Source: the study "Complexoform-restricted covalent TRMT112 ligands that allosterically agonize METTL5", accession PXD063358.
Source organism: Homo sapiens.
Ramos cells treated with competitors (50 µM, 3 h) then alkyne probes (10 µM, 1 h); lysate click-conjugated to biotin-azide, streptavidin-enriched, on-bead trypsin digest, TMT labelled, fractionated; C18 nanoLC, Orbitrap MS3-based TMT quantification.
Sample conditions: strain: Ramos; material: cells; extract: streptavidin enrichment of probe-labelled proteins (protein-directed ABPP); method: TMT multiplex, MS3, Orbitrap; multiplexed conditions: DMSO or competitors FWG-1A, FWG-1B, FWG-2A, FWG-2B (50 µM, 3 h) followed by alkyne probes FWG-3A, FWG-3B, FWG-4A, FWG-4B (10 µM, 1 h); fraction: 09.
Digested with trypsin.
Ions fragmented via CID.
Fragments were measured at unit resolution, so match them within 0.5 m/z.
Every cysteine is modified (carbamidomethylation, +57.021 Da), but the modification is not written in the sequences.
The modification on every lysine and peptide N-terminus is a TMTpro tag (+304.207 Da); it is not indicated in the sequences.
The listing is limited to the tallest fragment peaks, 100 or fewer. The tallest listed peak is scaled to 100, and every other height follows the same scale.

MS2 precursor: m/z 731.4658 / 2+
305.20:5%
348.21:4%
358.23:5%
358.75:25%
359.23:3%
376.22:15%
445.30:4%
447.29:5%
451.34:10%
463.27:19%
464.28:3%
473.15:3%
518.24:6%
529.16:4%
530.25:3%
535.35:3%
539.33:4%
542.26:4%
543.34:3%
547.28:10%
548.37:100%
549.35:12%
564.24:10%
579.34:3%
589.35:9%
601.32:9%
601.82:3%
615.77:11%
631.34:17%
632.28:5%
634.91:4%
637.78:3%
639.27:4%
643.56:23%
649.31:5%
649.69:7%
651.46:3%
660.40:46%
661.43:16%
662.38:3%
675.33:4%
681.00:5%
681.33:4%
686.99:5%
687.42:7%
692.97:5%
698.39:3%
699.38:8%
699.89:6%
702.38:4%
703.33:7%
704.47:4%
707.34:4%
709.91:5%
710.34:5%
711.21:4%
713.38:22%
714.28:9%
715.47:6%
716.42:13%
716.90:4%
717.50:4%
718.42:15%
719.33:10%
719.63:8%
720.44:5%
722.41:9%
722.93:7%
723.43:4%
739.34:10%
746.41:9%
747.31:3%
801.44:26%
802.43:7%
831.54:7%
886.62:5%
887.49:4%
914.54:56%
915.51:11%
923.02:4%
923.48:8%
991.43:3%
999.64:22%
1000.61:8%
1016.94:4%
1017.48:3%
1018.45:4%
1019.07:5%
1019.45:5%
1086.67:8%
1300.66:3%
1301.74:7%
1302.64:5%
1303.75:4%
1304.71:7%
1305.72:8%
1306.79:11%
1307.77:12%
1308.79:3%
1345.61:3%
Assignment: ASPAVALPK (0.99)
Modifications: only the fixed ones; Calculated monoisotopic mass: 1460.9212 Da; Precursor mass error: -2.8 ppm; Intensity explained: 41%; Backbone bonds with an ion: 6 of 8; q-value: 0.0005; Organism: Homo sapiens; Observed mass: 1460.917 Da
Labelled peaks: 348.21 (a1+) | 376.22 (b1+) | 445.30 (b2-H2O+) | 451.34 (y1+) | 463.27 (b2+) | 464.28 (b2+ iso1) | 542.26 (b3-H2O+) | 548.37 (y2+) | 549.35 (y2+ iso1) | 631.34 (b4+) | 632.28 (b4+ iso1) | 661.43 (y3+) | 662.38 (y3+ iso1) | 702.38 (a5+) | 722.41 (precursor-H2O++) | 801.44 (b6+) | 802.43 (b6+ iso1) | 831.54 (y5+) | 914.54 (b7+) | 915.51 (b7+ iso1) | 999.64 (y7+) | 1000.61 (y7+ iso1) | 1086.67 (y8+)